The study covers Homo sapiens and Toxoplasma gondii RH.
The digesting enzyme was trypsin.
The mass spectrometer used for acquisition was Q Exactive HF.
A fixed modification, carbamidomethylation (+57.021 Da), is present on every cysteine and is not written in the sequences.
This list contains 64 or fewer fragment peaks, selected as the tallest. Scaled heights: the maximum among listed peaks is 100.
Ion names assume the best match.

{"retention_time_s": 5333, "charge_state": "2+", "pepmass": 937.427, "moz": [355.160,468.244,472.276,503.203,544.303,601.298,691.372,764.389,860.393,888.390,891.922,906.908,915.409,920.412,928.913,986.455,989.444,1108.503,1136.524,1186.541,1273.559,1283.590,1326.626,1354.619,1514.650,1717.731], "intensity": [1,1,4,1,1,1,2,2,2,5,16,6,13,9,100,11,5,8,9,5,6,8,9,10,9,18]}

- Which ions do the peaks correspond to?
  986.455 → y8
1186.541 → y10
1273.559 → y11
1717.731 → y15
601.298 → b5
888.390 → b8
989.444 → b9
1136.524 → b10
1283.590 → b11
1354.619 → b12
1514.650 → b13
503.203 → y4-NH3
1326.626 → a12
928.913 → precursor-NH3 2+

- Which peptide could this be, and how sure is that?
  RGLNCSAETFFACQGR [very high]

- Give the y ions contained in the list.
  y8, y10, y11 and y15.

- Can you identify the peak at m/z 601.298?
  That's b5 at m/z 601.298, in other words the first 5 residues (RGLNC), charge 1+.

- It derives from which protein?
  Phosphorylase family protein (BN1205_094720, A0A0F7V4E5, Toxoplasma gondii), residues 186 to 201.

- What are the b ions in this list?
  b5, b8, b9, b10, b11, b12 and b13.